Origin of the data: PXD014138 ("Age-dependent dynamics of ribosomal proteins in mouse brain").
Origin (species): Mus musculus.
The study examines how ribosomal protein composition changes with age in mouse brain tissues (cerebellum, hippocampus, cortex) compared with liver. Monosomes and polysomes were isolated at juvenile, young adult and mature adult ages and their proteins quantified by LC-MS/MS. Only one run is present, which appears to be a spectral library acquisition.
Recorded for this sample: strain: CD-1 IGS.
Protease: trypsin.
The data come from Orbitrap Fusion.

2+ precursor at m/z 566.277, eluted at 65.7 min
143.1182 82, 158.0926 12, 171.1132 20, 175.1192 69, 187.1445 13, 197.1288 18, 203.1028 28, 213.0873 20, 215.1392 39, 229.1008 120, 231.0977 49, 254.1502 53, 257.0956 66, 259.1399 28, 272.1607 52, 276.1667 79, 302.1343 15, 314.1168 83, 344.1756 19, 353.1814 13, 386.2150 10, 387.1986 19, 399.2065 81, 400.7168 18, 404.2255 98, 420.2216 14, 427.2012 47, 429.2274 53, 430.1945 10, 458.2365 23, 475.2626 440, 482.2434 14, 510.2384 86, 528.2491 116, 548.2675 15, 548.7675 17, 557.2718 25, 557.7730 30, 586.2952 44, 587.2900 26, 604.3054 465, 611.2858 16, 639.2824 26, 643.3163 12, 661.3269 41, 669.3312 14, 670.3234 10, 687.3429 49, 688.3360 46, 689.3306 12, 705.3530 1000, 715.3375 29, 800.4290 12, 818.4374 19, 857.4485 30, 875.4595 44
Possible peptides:
- C[Pyro-carbamidomethyl]LGLTEAQTR - 75%
Precursor neutral mass: 1130.539 Da
Assigned peaks: 175.1192 [y1+] | 276.1667 [y2+] | 404.2255 [y3+] | 475.2626 [y4+] | 604.3054 [y5+] | 705.3530 [y6+] | 353.1814 [y6++] | 818.4374 [y7+] | 875.4595 [y8+] | 257.0956 [b2+] | 314.1168 [b3+] | 427.2012 [b4+] | 528.2491 [b5+] | 158.0926 [y1-NH3+] | 259.1399 [y2-NH3+] | 386.2150 [y3-H2O+] | 387.1986 [y3-NH3+] | 458.2365 [y4-NH3+] | 586.2952 [y5-H2O+] | 687.3429 [y6-H2O+] | 344.1756 [y6-H2O++] | 800.4290 [y7-H2O+] | 400.7168 [y7-H2O++] | 857.4485 [y8-H2O+] | 429.2274 [y8-H2O++] | 510.2384 [b5-H2O+] | 639.2824 [b6-H2O+] | 229.1008 [a2+] | 399.2065 [a4+] | 557.2718 [precursor-H2O++] | 143.1182 [internal-LG-CO] | 171.1132 [internal-LG] | 187.1445 [internal-LT-CO] | 197.1288 [internal-LT-H2O] | 203.1028 [internal-TE-CO] | 213.0873 [internal-TE-H2O] | 215.1392 [internal-LT] | 231.0977 [internal-TE] | 254.1502 [internal-GLT-H2O] | 272.1607 [internal-GLT] | 302.1343 [internal-TEA] | 430.1945 [internal-TEAQ] | 557.7730 [precursor-H2O++ iso1]